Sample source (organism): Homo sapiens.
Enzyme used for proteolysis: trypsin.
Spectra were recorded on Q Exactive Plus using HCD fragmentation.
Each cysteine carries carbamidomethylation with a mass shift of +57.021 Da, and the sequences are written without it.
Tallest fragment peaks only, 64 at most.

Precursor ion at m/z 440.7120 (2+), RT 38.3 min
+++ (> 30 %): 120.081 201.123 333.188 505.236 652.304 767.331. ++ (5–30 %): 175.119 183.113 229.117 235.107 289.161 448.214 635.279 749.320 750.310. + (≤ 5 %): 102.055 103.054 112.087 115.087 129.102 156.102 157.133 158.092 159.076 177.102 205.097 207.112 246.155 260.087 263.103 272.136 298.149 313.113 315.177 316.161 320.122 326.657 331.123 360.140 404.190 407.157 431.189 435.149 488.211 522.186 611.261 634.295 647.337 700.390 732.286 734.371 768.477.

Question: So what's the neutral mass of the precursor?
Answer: 879.409 Da, calculated as (m/z − 1.00728) × 2.

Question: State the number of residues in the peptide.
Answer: It contains 8 residues.

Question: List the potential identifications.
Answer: IDFGDSAR
Posterior probability: 99%
Competing matches: -

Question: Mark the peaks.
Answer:
- imm. R-NH3, 112.087
- imm. F, 120.081
- y1-NH3+, 158.092
- int(SA), 159.076
- y1+, 175.119
- int(FG-CO), 177.102
- a2+, 201.123
- int(FG), 205.097
- b2+, 229.117
- int(DF-CO), 235.107
- y2+, 246.155
- int(GDS), 260.087
- int(DF), 263.103
- y3-H2O+, 315.177
- y3-NH3+, 316.161
- int(DFG), 320.122
- y6++, 326.657
- int(GDSA), 331.123
- y3+, 333.188
- int(FGDS), 407.157
- y4-NH3+, 431.189
- int(DFGD), 435.149
- y4+, 448.214
- y5-NH3+, 488.211
- y5+, 505.236
- y6-H2O+, 634.295
- y6+, 652.304
- y7-H2O+, 749.320
- y7-NH3+, 750.310
- y7+, 767.331

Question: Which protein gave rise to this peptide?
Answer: Guanine nucleotide-binding protein G(i) subunit alpha-1 (GNAI1, P63096), residues 93 to 100.